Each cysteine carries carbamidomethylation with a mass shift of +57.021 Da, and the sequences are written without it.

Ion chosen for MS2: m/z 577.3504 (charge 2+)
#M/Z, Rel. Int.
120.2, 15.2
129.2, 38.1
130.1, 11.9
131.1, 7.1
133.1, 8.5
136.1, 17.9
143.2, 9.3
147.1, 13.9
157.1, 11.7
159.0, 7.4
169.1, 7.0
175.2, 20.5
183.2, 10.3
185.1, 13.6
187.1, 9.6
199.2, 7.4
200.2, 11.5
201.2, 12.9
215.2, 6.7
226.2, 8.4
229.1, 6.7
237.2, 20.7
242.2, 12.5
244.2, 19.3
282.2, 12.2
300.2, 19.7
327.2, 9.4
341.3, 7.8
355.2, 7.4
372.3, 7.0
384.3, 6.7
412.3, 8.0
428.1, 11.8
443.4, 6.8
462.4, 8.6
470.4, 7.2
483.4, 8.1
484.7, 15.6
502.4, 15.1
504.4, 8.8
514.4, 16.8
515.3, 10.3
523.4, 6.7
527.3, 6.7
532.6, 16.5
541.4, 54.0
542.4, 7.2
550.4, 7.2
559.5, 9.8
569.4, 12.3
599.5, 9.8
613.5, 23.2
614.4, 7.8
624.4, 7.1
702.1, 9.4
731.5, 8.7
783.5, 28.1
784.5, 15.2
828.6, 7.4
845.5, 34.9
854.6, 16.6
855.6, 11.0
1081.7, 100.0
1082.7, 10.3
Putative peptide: ADLAGLVAAKPK
How sure: very strong, 99%
Mods: none; Formula: C52H92N14O15; Cleavages seen: 10 of 11; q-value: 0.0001; From protein: Uncharacterized protein (A0A913XSL4); Location: 121-132; Protein's organism: Exaiptasia diaphana; Observed mass: 1152.686 Da; Residues whose order the peaks leave open: G5-L6
Interpreted peaks:
* 147.1 = y1
* 244.2 = y2
* 372.3 = y3
* 443.4 = y4
* 514.4 = y5
* 613.5 = y6
* 783.5 = y8
* 854.6 = y9
* 1082.7 = y11
* 187.1 = b2
* 300.2 = b3
* 541.4 = b6
* 504.4 = b11^2
* 129.2 = y1-H2O
* 226.2 = y2-H2O
* 355.2 = y3-NH3
* 169.1 = b2-H2O
* 282.2 = b3-H2O
* 523.4 = b6-H2O
* 159.0 = a2
* 428.1 = b5 or y9^2
* 542.4 = b6 isotope
* 614.4 = y6 isotope
* 784.5 = y8 isotope
* 855.6 = y9 isotope

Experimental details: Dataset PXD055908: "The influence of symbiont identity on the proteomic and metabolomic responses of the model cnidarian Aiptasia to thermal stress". organism=Exaiptasia diaphana. Sample conditions: material: host tissue fraction (symbionts removed). Proteins were cut into peptides with trypsin. Peptides were fragmented with HCD and the spectra were recorded on Orbitrap Fusion Lumos. Fragment masses are of low resolution, good to about 0.5 m/z.